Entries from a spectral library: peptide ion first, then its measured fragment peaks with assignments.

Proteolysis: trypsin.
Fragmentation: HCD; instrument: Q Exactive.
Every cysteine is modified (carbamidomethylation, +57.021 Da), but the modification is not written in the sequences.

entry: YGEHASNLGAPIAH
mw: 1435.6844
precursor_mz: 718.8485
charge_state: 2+
moz: [110.071, 129.102, 130.086, 136.075, 147.113, 156.077, 175.119, 181.108, 183.149, 187.144, 209.103, 211.144, 221.092, 227.113, 244.092, 267.108, 282.180, 324.130, 437.250, 459.198, 487.193, 530.235, 544.286, 558.230, 565.308, 608.286, 645.263, 651.319, 721.372, 759.303, 872.388, 879.465, 929.410, 950.507, 972.454, 1000.446, 1077.541, 1143.615, 1210.584, 1281.618]
rel_int: [70, 15, 4, 7, 7, 100, 4, 5, 9, 3, 17, 6, 3, 45, 7, 4, 6, 4, 25, 9, 8, 8, 9, 13, 7, 7, 5, 4, 6, 4, 7, 6, 7, 6, 3, 26, 6, 3, 5, 6]
ion: ["H immonium", null, null, "Y immonium", null, "y1", null, null, "PI-CO internal", null, "y2-H2O", "PI internal", "b2", "y2", null, "EH internal", "API internal", "GEH internal", "y4", "a4", "b4", "a5", "y11++", "b5", "y6", null, "b6", null, null, "b7", "b8", "y9", "b9", "y10", "a10", "b10", null, null, "b12", "b13"]
Confidence: firm